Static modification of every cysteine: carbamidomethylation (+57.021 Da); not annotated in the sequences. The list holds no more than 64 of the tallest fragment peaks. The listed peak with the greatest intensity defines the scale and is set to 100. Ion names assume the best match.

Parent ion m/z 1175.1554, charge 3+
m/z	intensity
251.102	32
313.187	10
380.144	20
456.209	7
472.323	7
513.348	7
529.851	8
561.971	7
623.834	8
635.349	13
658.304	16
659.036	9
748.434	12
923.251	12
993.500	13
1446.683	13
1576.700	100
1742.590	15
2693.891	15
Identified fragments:
* 635.349 = y5
* 748.434 = y6 +I
* 1576.700 = y13
* 251.102 = b2 +SY
* 380.144 = b3 +E
* 313.187 = int PSK
* 658.304 = int PSKETD
Interpretation: SYEWSDEDYDPSKETDPNDEEEDIFEALR
Posterior probability: 60%
Other possibilities: none in contention
Precursor neutral mass: 3522.444 Da

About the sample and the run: Species: Schistosoma mansoni. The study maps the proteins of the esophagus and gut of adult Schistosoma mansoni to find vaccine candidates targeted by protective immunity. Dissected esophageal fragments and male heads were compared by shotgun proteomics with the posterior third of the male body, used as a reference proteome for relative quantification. Recorded for this sample: material: esophageal fragment; time: adult, 45 days after mouse infection. Peptides were generated by digestion with trypsin.